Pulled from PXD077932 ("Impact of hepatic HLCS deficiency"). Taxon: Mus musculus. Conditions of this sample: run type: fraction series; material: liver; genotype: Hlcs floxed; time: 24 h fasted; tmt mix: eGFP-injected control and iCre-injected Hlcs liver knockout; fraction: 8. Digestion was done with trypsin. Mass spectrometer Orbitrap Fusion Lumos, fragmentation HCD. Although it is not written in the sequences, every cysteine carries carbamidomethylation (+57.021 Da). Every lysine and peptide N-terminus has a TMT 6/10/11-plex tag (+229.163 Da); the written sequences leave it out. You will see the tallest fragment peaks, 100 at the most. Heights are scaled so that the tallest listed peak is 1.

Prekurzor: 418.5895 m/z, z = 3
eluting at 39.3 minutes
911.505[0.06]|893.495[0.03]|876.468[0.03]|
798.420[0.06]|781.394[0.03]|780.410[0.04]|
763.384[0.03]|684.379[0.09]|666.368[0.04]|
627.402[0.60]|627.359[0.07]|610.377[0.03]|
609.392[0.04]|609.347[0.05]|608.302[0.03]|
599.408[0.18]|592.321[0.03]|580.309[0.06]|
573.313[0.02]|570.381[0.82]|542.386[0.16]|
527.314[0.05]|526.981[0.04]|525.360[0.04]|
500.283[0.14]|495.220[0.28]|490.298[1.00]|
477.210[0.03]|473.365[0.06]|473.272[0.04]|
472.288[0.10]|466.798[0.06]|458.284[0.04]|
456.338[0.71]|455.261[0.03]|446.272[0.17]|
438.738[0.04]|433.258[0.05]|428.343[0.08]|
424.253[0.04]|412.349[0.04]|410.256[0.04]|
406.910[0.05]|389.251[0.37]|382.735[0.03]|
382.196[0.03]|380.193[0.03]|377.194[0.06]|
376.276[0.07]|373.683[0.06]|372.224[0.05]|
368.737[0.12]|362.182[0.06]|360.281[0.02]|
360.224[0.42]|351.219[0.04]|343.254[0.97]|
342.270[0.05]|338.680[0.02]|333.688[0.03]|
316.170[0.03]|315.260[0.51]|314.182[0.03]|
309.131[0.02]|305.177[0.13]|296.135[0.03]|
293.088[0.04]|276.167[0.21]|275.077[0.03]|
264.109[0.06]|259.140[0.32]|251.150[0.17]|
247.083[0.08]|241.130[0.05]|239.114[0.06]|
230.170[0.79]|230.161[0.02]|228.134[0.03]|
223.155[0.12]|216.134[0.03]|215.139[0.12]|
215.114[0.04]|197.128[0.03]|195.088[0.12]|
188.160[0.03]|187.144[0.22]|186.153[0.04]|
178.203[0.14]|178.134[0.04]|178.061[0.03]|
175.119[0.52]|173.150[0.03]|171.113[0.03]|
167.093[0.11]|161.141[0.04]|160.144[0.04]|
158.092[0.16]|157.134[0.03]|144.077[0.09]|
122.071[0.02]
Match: ILNGHTLTR
Confidence: 99%
Lower-ranked matches: none found
Formula: C52[13C]4H97N16[15N]O15 | Precursor mass error: +1.0 ppm | Bonds covered: 8 of 8 | Taxon: Mus musculus
Fragment matches: 158.09 y(1)-NH3; 167.09 int(GH-CO); 175.12 y(1); 187.14 int(TL-CO); 195.09 int(GH); 197.13 int(TL-H2O); 215.14 int(TL); 228.13 int(LN); 230.17 tag ion; 239.11 int(HT); 259.14 y(2)-NH3; 276.17 y(2); 296.14 int(GHT); 305.18 y(5)-H2O++; 309.13 int(NGH); 314.18 y(5)++; 315.26 a(1); 333.69 y(6)-H2O++; 343.25 b(1); 372.22 y(3)-NH3; 382.74 b(5)++; 389.25 y(3); 424.25 b(6)-H2O++; 428.34 a(2); 433.26 b(6)++; 456.34 b(2); 472.29 y(4)-H2O; 473.27 y(4)-NH3; 490.30 y(4); 542.39 a(3); 570.38 b(3); 599.41 a(4); 609.35 y(5)-H2O; 609.39 b(4)-H2O; 610.38 b(4)-NH3; 627.36 y(5); 627.40 b(4); 666.37 y(6)-H2O; 684.38 y(6); 780.41 y(7)-H2O; 781.39 y(7)-NH3; 798.42 y(7); 893.50 y(8)-H2O; 911.51 y(8)